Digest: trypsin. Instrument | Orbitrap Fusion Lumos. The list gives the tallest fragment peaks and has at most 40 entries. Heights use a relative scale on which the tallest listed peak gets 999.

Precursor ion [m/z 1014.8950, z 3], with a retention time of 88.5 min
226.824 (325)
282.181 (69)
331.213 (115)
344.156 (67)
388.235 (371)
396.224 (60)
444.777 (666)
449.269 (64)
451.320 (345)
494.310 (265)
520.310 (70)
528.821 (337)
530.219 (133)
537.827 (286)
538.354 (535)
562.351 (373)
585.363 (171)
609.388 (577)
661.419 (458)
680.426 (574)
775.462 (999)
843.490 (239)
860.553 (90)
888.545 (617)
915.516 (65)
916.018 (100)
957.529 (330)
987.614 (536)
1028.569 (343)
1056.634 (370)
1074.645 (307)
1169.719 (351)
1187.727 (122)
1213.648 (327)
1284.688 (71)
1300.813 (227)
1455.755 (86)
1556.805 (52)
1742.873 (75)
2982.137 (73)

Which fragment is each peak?
451.320 -> y1, 538.354 -> y2, 609.388 -> y3, 680.426 -> y4, 843.490 -> y5, 957.529 -> y6, 1028.569 -> y7, 1213.648 -> y9, 1284.688 -> y10, 1455.755 -> y12, 1556.805 -> y13, 1742.873 -> y15, 449.269 -> b2, 562.351 -> b3, 661.419 -> b4, 775.462 -> b5, 888.545 -> b6, 987.614 -> b7, 1074.645 -> b8, 1187.727 -> b9, 1300.813 -> b10, 1056.634 -> b8-18, 1169.719 -> b9-18, 860.553 -> a6, 344.156 -> internal TGNA

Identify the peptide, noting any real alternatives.
[TMTpro]-GSIVNIVSIIGETGNAGQANYAASK[TMTpro]
Probability: 99%

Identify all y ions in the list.
y1, y2, y3, y4, y5, y6, y7, y9, y10, y12, y13 and y15.

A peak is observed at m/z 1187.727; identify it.
Peak at m/z 1187.727, assigned b9: the first 9 residues (GSIVNIVSI), charge 1+.

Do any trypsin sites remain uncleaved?
Missed cleavages: none.

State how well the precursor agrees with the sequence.
The expected m/z is 1014.8954, making the error -0.4 ppm.